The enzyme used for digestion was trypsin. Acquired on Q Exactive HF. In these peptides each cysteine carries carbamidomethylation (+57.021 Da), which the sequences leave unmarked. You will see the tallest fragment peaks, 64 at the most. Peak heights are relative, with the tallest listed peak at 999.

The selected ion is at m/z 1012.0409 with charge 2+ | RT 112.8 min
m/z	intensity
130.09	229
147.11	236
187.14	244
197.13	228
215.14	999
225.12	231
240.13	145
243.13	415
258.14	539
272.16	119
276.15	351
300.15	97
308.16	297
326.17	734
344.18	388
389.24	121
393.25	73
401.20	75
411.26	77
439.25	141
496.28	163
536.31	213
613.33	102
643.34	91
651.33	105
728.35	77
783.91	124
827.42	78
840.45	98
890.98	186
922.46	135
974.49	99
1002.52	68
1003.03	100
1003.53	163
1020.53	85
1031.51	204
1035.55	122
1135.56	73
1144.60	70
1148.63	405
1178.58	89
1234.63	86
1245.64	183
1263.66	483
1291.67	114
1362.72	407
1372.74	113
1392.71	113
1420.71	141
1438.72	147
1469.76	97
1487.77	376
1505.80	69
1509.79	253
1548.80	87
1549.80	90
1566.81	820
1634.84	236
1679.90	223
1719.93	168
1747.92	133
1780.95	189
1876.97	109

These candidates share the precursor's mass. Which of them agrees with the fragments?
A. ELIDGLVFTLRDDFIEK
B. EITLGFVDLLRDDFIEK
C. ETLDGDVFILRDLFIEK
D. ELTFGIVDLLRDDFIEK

EITLGFVDLLRDDFIEK, labeled B.

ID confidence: 0.99
Peak annotations:
y(1)-NH3: 130.09
y(1): 147.11
a(2): 215.14
b(2)-H2O: 225.12
b(2): 243.13
y(2)-H2O: 258.14
int. TLG: 272.16
y(2): 276.15
b(3)-H2O: 326.17
b(3): 344.18
y(3): 389.24
b(4)-H2O: 439.25
b(5)-H2O: 496.28
y(4): 536.31
b(6)-H2O: 643.34
y(5): 651.33
y(13)²⁺: 783.91
y(14)²⁺: 840.45
y(15)²⁺: 890.98
y(7): 922.46
p-H2O²⁺: 1003.03
p-NH3²⁺: 1003.53
y(8): 1035.55
y(9): 1148.63
y(10)-H2O: 1245.64
y(10): 1263.66
y(11): 1362.72
b(12): 1372.74
b(13)-H2O: 1469.76
b(13): 1487.77
y(12): 1509.79
y(13)-H2O: 1548.80
y(13)-NH3: 1549.80
y(13): 1566.81
b(14): 1634.84
y(14): 1679.90
a(15): 1719.93
b(15): 1747.92
y(15): 1780.95
b(16): 1876.97